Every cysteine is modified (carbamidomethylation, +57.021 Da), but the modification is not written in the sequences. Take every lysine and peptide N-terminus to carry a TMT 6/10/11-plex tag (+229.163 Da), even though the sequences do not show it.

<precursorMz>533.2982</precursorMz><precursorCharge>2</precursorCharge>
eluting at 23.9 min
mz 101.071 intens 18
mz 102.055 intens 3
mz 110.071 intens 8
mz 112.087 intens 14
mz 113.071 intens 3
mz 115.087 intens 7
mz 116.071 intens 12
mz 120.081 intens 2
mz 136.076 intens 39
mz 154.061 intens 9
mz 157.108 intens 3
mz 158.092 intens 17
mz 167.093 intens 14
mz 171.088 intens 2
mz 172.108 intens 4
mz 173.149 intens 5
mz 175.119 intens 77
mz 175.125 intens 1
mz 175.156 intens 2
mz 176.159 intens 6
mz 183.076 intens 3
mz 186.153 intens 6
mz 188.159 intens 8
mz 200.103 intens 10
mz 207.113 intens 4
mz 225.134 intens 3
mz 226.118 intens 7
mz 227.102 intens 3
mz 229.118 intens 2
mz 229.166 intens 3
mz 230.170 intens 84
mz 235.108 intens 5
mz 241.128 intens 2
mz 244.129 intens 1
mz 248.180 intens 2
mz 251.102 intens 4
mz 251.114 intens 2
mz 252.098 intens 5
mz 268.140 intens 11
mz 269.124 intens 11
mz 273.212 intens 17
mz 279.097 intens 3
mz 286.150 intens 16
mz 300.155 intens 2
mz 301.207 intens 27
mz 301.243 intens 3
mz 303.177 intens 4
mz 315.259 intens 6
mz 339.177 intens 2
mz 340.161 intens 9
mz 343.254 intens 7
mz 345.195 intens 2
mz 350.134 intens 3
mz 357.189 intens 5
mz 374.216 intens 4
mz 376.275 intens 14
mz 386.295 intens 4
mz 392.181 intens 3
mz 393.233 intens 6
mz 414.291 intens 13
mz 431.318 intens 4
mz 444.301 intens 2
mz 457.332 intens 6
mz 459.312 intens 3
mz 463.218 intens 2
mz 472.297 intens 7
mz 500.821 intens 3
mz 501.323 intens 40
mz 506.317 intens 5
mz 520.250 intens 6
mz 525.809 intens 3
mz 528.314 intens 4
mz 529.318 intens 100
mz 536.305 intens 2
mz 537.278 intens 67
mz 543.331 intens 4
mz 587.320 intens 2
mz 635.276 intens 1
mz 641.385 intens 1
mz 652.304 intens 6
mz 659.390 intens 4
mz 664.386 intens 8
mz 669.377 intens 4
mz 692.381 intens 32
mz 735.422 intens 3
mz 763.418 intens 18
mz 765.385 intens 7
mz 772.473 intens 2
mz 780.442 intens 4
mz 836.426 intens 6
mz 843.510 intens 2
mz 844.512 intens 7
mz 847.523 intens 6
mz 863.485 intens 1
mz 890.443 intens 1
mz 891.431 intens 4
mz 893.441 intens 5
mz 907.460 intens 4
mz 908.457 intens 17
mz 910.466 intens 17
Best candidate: ALDYAQR
P(correct): 0.99
PTMs: only the fixed ones; Monoisotopic mass: 1064.5817 Da; Explained intensity: 67%; Protein match: Collagen alpha-3(VI) chain (COL6A3, P12111); Location: 919-925; Order taken from the database: none
Identified fragments:
175.12  y1
303.18  y2
374.22  y3
537.28  y4
652.30  y5
765.39  y6
301.21  b1
414.29  b2
529.32  b3
692.38  b4
763.42  b5
157.11  y1-H2O
158.09  y1-NH3
286.15  y2-NH3
357.19  y3-NH3
520.25  y4-NH3
635.28  y5-NH3
273.21  a1
386.30  a2
501.32  a3
664.39  a4
735.42  a5
172.11  internal AQ-CO
200.10  internal AQ
207.11  internal YA-CO
229.12  internal LD
235.11  internal YA
251.10  internal DY-CO
279.10  internal DY
350.13  internal DYA
392.18  internal LDY
463.22  internal LDYA
101.07  imm(Q)
112.09  imm(R-NH3)
136.08  imm(Y)
230.17  whole tag

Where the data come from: Sample from Homo sapiens. Cross-sectional case-control study comparing the corneal stroma proteome of eyes with low versus high myopia, using lenticules removed during small incision lenticule extraction surgery. Nine eyes per group were pooled into three mixtures per group, labelled with TMT and analysed together in one multiplex split into fractions; key proteins were validated by PRM. Sample conditions: run type: fraction series; material: corneal stroma tissue (surgical lenticule); clinical group: myopia; tmt channels: low myopia (3 pools) and high myopia (3 pools); fraction: fraction 5. enzyme=trypsin. The peptide ions were fragmented by HCD; the mass spectrometer was Q Exactive.